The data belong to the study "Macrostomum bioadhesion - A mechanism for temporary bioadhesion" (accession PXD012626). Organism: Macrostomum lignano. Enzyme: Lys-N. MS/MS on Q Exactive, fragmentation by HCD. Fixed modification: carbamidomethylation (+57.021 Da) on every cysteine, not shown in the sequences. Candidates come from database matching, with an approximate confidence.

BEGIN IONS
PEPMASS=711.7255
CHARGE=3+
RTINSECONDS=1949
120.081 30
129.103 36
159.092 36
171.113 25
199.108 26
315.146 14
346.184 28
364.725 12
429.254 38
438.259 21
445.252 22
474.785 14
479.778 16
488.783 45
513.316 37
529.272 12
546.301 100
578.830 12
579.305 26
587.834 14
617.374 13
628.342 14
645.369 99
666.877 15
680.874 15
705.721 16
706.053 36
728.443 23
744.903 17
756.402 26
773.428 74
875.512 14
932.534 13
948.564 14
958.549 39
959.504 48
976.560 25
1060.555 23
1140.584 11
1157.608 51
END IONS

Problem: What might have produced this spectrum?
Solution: KRLDSKFTPTWQVTVGRN (confidence 0.99)

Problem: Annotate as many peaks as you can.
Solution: 120.08 immonium F, 159.09 immonium W, 171.11 TP-CO internal, 199.11 TP internal, 315.15 WQ internal, 346.18 y3, 364.73 b6 2+, 429.25 b7-H2O 2+, 438.26 b7 2+, 445.25 y4, 479.78 b8-H2O 2+, 488.78 b8 2+, 513.32 b4, 529.27 y5-NH3, 546.30 y5, 578.83 b10-H2O 2+, 579.31 y10 2+, 587.83 b10 2+, 628.34 y6-NH3, 645.37 y6, 680.87 b11 2+, 705.72 precursor-H2O 3+, 706.05 precursor-NH3 3+, 728.44 b6, 744.90 b12 2+, 756.40 y7-NH3, 773.43 y7, 875.51 b7, 948.56 a8, 958.55 b8-H2O, 959.50 y8, 976.56 b8, 1060.56 y9, 1140.58 y10-NH3, 1157.61 y10

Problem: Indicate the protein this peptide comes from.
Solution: Dynein light chain (BOX15_Mlig021901g1, A0A267F0U4), residues 65 to 82; it is shared, with other genes numbering 4.

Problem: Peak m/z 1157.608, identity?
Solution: The annotation at m/z 1157.608 is y10, which stands for the last 10 residues (PTWQVTVGRN), charge 1+.

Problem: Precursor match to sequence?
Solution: theoretical_mz=711.7236; error=+2.6 ppm.

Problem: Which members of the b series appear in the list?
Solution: b4, b6, b7, b8, b10, b11 and b12.